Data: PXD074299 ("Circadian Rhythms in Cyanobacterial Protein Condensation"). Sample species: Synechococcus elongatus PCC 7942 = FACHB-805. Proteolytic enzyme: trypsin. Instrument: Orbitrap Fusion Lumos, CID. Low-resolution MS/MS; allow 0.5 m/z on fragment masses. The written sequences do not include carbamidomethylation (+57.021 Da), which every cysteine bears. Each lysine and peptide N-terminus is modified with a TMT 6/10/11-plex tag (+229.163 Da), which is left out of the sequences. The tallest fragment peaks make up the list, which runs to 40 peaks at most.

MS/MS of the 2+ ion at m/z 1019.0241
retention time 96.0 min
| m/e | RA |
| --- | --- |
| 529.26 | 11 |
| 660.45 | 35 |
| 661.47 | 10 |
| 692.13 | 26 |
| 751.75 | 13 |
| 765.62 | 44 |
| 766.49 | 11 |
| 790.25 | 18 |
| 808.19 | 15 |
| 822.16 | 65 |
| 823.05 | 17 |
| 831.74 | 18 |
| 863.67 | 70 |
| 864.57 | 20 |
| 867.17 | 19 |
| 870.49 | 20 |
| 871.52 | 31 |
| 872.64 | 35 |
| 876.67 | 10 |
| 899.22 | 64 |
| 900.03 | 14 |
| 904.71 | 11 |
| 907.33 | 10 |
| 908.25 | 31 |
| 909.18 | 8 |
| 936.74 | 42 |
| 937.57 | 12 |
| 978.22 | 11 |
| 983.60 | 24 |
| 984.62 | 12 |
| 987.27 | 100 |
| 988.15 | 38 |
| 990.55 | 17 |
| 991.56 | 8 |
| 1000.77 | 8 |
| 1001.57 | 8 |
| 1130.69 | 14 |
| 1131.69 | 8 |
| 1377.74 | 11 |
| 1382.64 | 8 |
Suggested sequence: ELGMPIIM(+15.99)HDFLTAGF (very strong)
Modifications: oxidation on M8
Calculated monoisotopic mass: 2036.0314 Da
Error: +1.1 ppm
Intensity explained: 43%
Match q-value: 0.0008
Taxon: Synechococcus elongatus
Measured neutral mass: 2036.034 Da
Residues the ladder does not order: E1-G3, P5-I6, H9-D10
Assigned peaks:
* 822.16 = b(12)++
* 765.62 = b(11)++
* 936.74 = b(15)++
* 660.45 = b(4)+
* 872.64 = b(13)++
* 908.25 = b(14)++
* 692.13 = b(10)++
* 983.60 = b(7)+
* 870.49 = b(6)+
* 1130.69 = b(8)+
* 984.62 = b(7)+ 13C
* 529.26 = b(3)+
* 1377.74 = y(12)+
* 907.33 = y(8)+
* 661.47 = b(4)+ 13C
* 1382.64 = b(10)+
* 1131.69 = b(8)+ 13C